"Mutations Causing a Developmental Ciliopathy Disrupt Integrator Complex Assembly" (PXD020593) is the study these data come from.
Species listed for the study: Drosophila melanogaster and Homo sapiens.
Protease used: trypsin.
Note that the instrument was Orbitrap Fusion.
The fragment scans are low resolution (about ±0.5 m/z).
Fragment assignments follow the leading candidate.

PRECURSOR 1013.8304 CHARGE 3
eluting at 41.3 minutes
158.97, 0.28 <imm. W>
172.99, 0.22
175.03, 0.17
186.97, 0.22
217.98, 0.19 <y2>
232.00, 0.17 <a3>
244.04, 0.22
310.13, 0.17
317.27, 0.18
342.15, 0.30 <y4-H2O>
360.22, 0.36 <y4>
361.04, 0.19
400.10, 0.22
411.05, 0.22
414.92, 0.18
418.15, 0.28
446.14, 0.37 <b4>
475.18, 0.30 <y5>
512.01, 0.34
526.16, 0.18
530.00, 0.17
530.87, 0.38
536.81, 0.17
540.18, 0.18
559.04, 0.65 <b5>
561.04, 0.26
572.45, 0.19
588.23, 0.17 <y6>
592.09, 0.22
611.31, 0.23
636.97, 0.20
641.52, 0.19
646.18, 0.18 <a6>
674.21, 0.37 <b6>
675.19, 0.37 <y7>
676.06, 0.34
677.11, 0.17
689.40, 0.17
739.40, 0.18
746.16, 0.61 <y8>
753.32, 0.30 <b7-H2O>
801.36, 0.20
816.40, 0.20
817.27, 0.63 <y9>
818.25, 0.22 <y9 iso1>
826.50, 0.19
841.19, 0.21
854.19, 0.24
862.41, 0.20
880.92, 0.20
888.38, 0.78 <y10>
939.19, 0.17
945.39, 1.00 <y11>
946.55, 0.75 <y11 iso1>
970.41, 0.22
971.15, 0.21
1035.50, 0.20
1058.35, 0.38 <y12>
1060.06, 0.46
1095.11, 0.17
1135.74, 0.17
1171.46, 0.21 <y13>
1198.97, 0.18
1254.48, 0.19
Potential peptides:
1. GSDWIDPEDPTVIAENELLGAAASIDAAAK (prob. 90%)
Modified residues: none
Precursor mass error: -0.9 ppm
Bond coverage: 14 of 29
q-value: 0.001
Protein match: Rhea, isoform B (rhea, Q9VSL8)
Residues: 2296-2325
Organism: Drosophila melanogaster
Order not shown by the fragments: G1-W4, P7-E17, A29-K30